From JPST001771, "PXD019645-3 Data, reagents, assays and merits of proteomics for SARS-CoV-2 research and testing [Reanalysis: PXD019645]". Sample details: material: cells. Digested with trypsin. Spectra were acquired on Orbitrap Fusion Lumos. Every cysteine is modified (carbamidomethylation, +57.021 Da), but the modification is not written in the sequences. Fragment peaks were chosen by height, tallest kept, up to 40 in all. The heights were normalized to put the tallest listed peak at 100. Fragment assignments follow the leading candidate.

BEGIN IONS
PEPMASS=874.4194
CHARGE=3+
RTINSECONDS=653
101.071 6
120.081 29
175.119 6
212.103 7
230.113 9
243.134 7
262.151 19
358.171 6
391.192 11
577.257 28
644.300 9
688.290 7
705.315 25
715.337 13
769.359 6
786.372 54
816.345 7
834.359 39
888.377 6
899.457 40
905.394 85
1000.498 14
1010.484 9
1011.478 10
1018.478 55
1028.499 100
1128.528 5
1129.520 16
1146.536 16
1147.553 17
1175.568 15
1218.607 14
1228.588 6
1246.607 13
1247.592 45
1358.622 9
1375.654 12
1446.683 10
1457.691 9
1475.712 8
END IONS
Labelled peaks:
y1+	175.119
y2+	262.151
y3+	391.192
y5+	577.257
y6+	705.315
y7+	834.359
y8+	905.394
y9+	1018.478
y10+	1146.536
y11+	1247.592
y12+	1375.654
y13+	1446.683
b5+	644.300
b6+	715.337
b6++	358.171
b7+	786.372
b8+	899.457
b9+	1028.499
b10+	1175.568
b11+	1246.607
b13+	1475.712
y6-NH3+	688.290
y7-H2O+	816.345
y8-NH3+	888.377
y10-H2O+	1128.528
y10-NH3+	1129.520
y12-NH3+	1358.622
b9-H2O+	1010.484
b9-NH3+	1011.478
b11-H2O+	1228.588
b13-H2O+	1457.691
a1+	101.071
a9+	1000.498
a11+	1218.607
int QT-H2O	212.103
int QT	230.113
int LE	243.134
imm F	120.081
Putative peptide: QRETEAALEFAQTQLAEQGEESR
Confidence: firm, 99%
Mods: none
Calculated mass: 2620.2365 Da
Cleavages seen: 17 of 22
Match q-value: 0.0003
Observed mass: 2620.236 Da